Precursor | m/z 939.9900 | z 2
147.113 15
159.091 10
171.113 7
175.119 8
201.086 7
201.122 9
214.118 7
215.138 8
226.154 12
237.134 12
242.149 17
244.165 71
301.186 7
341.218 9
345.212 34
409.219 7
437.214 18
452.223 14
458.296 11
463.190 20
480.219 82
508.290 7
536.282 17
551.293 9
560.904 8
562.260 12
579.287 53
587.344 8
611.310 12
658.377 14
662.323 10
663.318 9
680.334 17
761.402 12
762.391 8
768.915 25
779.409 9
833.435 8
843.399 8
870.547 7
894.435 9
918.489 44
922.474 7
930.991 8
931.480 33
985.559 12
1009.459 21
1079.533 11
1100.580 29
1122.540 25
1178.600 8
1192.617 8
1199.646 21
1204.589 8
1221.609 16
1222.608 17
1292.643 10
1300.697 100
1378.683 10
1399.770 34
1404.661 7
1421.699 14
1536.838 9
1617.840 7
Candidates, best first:
1. [Carbamyl]-GLEHVTVDDLVAEITPK | high, 99%
Modified residues: carbamylation on the N-terminus | Precursor error: -4.3 ppm | Matched intensity: 75% | Taxon: Homo sapiens | Measured neutral mass: 1877.965 Da
Peak identities: 147.113 is y1, 171.113 is int VA, 201.086 is int AE, 201.122 is int VT, 214.118 is b2, 215.138 is int IT, 226.154 is y2-H2O, 237.134 is int HV, 244.165 is y2, 345.212 is y3, 452.223 is a4, 458.296 is y4, 480.219 is b4, 551.293 is a5, 579.287 is b5, 587.344 is y5, 611.310 is b11++, 658.377 is y6, 662.323 is b6-H2O, 680.334 is b6, 761.402 is b7-H2O, 768.915 is y14++, 779.409 is b7, 833.435 is y15++, 894.435 is b8, 930.991 is p-H2O++, 931.480 is p-NH3++, 985.559 is y9, 1009.459 is b9, 1100.580 is y10, 1122.540 is b10, 1199.646 is y11, 1221.609 is b11, 1222.608 is b11 isotope, 1292.643 is b12, 1300.697 is y12, 1399.770 is y13, 1421.699 is b13, 1536.838 is y14

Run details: The specimen is from Homo sapiens. Recorded for this sample: strain: NB4; material: cells; medium: RPMI-1640; method: label-free nanoLC-MS/MS, Q Exactive, Top10 HCD. Proteins were digested with trypsin. Fragment ions were generated by HCD.